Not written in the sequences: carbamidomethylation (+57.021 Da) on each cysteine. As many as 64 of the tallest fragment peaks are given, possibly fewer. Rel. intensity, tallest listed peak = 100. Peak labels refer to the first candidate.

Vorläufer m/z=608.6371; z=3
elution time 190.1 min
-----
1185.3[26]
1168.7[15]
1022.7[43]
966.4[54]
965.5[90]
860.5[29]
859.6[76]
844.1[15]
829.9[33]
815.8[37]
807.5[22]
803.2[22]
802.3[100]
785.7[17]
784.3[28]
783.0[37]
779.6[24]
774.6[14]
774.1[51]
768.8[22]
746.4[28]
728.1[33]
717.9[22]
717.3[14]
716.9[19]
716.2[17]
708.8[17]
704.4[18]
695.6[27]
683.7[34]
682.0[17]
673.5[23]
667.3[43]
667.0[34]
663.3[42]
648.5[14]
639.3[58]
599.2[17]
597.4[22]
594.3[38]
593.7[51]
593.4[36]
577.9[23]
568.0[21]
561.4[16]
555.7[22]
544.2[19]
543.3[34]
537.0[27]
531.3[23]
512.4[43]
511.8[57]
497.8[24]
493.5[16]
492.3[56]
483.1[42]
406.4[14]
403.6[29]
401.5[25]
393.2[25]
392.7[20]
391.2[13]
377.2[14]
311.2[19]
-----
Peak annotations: 391.2: y3 +ESR; 492.3: y4 +T; 639.3: y5 +F; 802.3: y6 +Y; 965.5: y7 +Y; 483.1: y7++; 682.0: y11++; 561.4: b5; 746.4: b7 +GQ; 859.6: b8 +I; 1022.7: b9 +Y; 511.8: b9++; 593.7: b10++ +Y; 667.3: b11++ +F; 784.3: y6-H2O; 543.3: b5-H2O; 803.2: y6 iso1; 860.5: b8 iso1; 966.4: y7 iso1
Likeliest peptide: FNISVGQIYYFTESR, 0.99
Elemental formula: C85H122N20O25; Matched intensity: 44%; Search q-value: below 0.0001; Protein match: LPS-assembly protein LptD (lptD, Q8XA13); Residues the ladder does not order: F1-S4, G6-Q7, E13-R15

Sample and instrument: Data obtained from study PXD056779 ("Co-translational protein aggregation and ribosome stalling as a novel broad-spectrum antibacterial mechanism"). Sample: Escherichia coli. Recorded for this sample: material: cells. Peptides were produced with trypsin as the protease. The spectra were recorded on LTQ Orbitrap Elite. Fragment tolerance: 0.5 m/z.